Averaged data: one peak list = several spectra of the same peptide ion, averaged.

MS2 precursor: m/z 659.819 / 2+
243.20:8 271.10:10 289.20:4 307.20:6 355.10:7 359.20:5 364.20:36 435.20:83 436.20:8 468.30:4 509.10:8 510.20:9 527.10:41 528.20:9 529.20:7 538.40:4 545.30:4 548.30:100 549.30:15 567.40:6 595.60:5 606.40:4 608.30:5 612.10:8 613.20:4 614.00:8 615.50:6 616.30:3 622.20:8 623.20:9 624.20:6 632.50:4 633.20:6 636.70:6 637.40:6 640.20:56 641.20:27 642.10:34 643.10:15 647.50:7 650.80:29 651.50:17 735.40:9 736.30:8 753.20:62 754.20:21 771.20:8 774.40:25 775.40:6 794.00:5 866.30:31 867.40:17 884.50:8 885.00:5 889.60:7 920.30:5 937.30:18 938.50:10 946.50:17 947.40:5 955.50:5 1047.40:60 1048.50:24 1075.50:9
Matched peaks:
307.20: y2 +C[+57.0215]K
364.20: y3 +G
435.20: y4 +A
548.30: y5 +I
774.40: y7 +LI
889.60: y8 +D
946.50: y9 +G
1075.50: y10 +E
538.40: y10++
545.30: b5
771.20: b7 +LI
884.50: b8 +I
955.50: b9 +A
289.20: y2-H2O
355.10: b3-H2O
527.10: b5-H2O
640.20: b6-H2O
650.80: precursor-H2O++
436.20: y4 iso1
549.30: y5 iso1
775.40: y7 iso1
947.40: y9 iso1
Match: ENEGDLIIAGC[+57.0215]K
Confidence in the match: very high, 99%
Mods: carbamidomethylation on C11; Chemical formula: C54H91N15O21S; Theoretical neutral mass: 1317.6235 Da; Explained intensity: 48%; Cleavages seen: 8 of 11; From protein: 3,4-dihydroxy-2-butanone 4-phosphate synthase (SPBC23E6.06c, O60181); Protein positions: 27-38; Taxon: Schizosaccharomyces pombe; Stretches of unproven order: E1-N2, C11-K12

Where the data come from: Organism: Schizosaccharomyces pombe. The method of fragmentation was CID. The fragment scans are low resolution (about ±0.5 m/z).